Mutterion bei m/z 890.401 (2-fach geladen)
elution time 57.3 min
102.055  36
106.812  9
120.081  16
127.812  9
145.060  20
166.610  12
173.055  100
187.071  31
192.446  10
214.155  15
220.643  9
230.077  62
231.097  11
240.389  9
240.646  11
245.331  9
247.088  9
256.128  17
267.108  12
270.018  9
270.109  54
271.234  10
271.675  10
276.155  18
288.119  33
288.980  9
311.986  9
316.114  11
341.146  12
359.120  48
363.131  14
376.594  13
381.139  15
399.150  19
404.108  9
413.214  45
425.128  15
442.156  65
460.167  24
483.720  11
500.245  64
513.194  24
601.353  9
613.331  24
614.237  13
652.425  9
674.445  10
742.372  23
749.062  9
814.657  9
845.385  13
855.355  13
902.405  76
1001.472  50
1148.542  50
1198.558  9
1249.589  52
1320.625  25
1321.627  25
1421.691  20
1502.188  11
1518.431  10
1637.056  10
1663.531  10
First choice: (carb)-EGETATFVC(cam)ELSHEK [confident, 99%]
Calculated mass: 1778.7781 Da
From protein: Titin (TTN, Q8WZ42)
Residues: 12514-12528
Neutral mass: 1778.787 Da
What each peak is: 102.055 imm(E); 120.081 imm(F); 145.060 a1; 173.055 b1; 187.071 internal GE; 230.077 b2; 231.097 internal ET; 267.108 internal HE; 270.109 internal GET-H2O; 276.155 y2; 288.119 internal GET; 359.120 b3; 413.214 y3; 442.156 b4-H2O; 460.167 b4; 500.245 y4; 513.194 b5-H2O; 613.331 y5; 614.237 b6-H2O; 742.372 y6; 902.405 y7; 1001.472 y8; 1148.542 y9; 1249.589 y10; 1320.625 y11; 1321.627 y11 13C

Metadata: organism=Homo sapiens. Recorded for this sample: clinical group: histologically normal; time: adult; material: heart; extract: basic reversed-phase peptide fractionation; method: basic reversed-phase fractionation, LTQ Orbitrap Velos; fraction: 11. The protease used was trypsin. These are HCD spectra.